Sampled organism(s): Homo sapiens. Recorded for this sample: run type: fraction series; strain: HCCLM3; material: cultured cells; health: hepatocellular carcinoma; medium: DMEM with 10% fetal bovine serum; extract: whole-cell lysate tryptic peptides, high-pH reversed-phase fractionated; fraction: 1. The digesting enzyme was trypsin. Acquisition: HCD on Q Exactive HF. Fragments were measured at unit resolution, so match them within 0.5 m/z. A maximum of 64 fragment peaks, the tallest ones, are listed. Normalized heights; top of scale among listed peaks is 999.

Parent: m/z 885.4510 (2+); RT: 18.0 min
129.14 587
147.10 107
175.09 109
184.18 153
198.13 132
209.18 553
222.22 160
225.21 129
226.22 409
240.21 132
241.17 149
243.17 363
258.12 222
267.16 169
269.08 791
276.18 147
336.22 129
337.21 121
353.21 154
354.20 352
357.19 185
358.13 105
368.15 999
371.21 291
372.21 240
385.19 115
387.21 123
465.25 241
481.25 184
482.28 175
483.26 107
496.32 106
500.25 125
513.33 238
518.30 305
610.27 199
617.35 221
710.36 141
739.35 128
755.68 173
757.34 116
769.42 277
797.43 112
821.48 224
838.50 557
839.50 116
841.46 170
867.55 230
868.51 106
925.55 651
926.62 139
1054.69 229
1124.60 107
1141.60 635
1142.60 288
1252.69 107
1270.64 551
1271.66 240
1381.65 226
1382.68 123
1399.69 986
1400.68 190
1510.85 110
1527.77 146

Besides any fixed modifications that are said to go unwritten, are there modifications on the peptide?
Modifications to report: none.

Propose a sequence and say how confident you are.
NKQEESESPVERPLK (99%)

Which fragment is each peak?
y1-H2O at 129.14 | y1 at 147.10 | b2-H2O at 225.21 | b2 at 243.17 | b3-H2O at 353.21 | b3-NH3 at 354.20 | y3 at 357.19 | b3 at 371.21 | y4-NH3 at 496.32 | b4 at 500.25 | y4 at 513.33 | y7-NH3 at 821.48 | y7 at 838.50 | y7 isotope at 839.50 | y8 at 925.55 | y8 isotope at 926.62 | y9 at 1054.69 | y10-NH3 at 1124.60 | y10 at 1141.60 | y10 isotope at 1142.60 | y11-H2O at 1252.69 | y11 at 1270.64 | y11 isotope at 1271.66 | y12-H2O at 1381.65 | y12 at 1399.69 | y12 isotope at 1400.68 | y13 at 1527.77

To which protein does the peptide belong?
SRSF protein kinase 1 (SRPK1, Q96SB4), residues 304 to 318.